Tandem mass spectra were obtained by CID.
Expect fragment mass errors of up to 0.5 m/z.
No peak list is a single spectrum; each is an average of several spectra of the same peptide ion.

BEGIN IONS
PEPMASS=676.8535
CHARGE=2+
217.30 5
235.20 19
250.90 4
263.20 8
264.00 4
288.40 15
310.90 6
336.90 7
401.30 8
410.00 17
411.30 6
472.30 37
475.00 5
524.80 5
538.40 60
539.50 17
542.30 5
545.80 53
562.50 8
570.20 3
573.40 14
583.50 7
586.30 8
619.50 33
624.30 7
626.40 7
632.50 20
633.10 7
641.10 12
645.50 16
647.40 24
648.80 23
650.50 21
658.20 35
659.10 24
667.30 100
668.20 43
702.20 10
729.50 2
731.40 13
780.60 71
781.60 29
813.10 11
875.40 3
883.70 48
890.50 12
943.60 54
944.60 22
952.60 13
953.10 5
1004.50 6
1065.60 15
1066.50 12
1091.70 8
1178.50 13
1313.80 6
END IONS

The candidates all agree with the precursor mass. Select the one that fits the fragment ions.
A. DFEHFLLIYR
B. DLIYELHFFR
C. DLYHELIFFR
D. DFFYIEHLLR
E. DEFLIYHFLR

Option D: DFFYIEHLLR. Ion types: b and y; matched: 4 for A, 3 for B, 4 for C, 15 for D and 5 for E.

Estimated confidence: near certain, 99%
What each peak is: y2 at 288.40 | y3 at 401.30 | y4 at 538.40 | y5 at 667.30 | y6 at 780.60 | y7 at 943.60 | y7^2 at 472.30 | y8^2 at 545.80 | y9^2 at 619.50 | b2 at 263.20 | b3 at 410.00 | b4 at 573.40 | b7 at 952.60 | b8 at 1065.60 | b9 at 1178.50 | y5-NH3 at 650.50 | a2 at 235.20 | y4 isotope at 539.50 | y6 isotope at 781.60 | y7 isotope at 944.60 | b8 isotope at 1066.50